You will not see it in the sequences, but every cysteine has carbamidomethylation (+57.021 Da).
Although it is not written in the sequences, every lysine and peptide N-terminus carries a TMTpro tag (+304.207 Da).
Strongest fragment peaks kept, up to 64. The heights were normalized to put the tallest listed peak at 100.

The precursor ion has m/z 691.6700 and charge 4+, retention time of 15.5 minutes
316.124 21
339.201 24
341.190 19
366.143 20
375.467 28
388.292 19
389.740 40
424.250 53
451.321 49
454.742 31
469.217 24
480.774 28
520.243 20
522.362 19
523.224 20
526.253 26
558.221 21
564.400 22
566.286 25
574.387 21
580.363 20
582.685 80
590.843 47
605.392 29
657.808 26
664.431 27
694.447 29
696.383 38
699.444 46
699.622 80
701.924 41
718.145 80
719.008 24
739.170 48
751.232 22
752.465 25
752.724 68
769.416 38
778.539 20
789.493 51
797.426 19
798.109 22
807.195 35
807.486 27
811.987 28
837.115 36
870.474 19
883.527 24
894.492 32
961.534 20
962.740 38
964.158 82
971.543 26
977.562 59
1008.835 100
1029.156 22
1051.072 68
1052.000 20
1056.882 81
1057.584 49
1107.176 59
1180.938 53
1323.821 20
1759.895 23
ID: FVLNSNITNIPQIQVTLLK
Conf.: 90%
Backbone bonds with an ion: 5 of 18
Taxon: Homo sapiens
What each peak is:
y_17++ 1107.176
y_1 451.321
b_3 664.431
y_2 564.400
y_4 778.539
b_6-H2O 961.534

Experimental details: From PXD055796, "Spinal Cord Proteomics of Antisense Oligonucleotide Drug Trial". In terms of species, the sample is from Homo sapiens. Post-mortem spinal cord tissue from C9orf72 ALS patients treated with the antisense oligonucleotide BIIB078, untreated C9orf72 ALS cases and controls was profiled by global proteomics to assess target engagement and proteome changes. Samples were TMT-multiplexed in two batches, each fractionated offline by high-pH reversed-phase chromatography. Enzymatic digestion was performed using trypsin. Fragmentation: HCD; instrument: Orbitrap Astral.